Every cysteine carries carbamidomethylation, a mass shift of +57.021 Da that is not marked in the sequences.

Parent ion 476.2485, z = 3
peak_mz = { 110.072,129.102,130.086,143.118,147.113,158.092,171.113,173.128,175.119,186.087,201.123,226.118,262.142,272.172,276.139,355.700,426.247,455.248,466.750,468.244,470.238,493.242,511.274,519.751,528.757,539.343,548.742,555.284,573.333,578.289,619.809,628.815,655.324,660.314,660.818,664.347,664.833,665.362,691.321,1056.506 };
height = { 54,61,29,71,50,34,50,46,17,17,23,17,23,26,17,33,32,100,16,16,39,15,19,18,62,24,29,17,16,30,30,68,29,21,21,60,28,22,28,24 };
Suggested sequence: VATVADTDDHRVK
How sure: almost certain
Alternatives: none
Modifications: none; Elemental formula: C59H99N19O22; Calculated monoisotopic mass: 1425.7212 Da; Intensity explained: 51%; Backbone bonds with an ion: 6 of 12; Protein: Lethal(3)malignant brain tumor-like protein 3 (L3MBTL3, Q96JM7); Order not shown by the fragments: V1-A2, D6-D9, H10-V12
Annotated peaks:
143.12 a2
628.82 y11++
528.76 y9++
129.10 y1-H2O
110.07 immonium H
171.11 b2
147.11 y1
173.13 int(TV-CO)
578.29 y10++
619.81 y11-H2O++
655.32 y12-H2O++
130.09 y1-NH3
539.34 y4
1056.51 y9
201.12 int(TV)
519.75 y9-H2O++
493.24 y8++

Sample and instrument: In terms of species, the sample is from Homo sapiens. Experimental condition: strain: U2OS; treatment: hydroxyurea; time: 2 h; extract: His10-SUMO-2 conjugate purification (denaturing). Enzyme: trypsin. The data were collected using HCD fragmentation.